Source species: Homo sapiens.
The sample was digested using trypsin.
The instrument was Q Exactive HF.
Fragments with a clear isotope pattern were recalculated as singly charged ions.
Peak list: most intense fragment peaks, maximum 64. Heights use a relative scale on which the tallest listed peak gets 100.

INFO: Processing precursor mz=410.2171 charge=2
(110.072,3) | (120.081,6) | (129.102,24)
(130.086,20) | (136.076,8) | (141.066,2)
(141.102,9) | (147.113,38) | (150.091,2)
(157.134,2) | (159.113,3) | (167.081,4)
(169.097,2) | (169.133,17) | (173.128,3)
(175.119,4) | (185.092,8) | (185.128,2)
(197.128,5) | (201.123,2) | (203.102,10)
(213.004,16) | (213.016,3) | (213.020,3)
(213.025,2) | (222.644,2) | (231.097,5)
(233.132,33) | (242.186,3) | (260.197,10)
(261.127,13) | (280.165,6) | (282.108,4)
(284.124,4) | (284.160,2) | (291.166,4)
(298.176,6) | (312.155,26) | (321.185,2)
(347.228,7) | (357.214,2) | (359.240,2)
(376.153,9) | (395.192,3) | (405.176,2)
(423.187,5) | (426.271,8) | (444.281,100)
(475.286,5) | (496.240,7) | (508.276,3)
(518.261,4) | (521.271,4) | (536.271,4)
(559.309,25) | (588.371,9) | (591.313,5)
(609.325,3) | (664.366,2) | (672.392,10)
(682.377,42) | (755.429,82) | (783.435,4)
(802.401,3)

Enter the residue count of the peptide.
The peptide has 7 residues.

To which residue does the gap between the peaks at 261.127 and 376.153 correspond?
Observed difference: 115.026. Matching residue: aspartate (D). Residue mass: 115.027.

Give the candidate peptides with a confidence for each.
- M[+15.9949]LDPSIK (high)

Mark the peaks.
y1-H2O (129.102), y1-NH3 (130.086), y1 (147.113), internal-PS-H2O (167.081), internal-SI-CO (173.128), internal-PS (185.092), b2-CH4SO (197.128), internal-SI (201.123), y4++ (222.644), a2 (233.132), y2-H2O (242.186), y2 (260.197), b2 (261.127), internal-PSI-H2O (280.165), internal-PSI (298.176), b3-CH4SO (312.155), y3 (347.228), b3 (376.153), y4-H2O (426.271), y4 (444.281), b5-CH4SO (496.240), y5 (559.309), b6-CH4SO (609.325), y6 (672.392)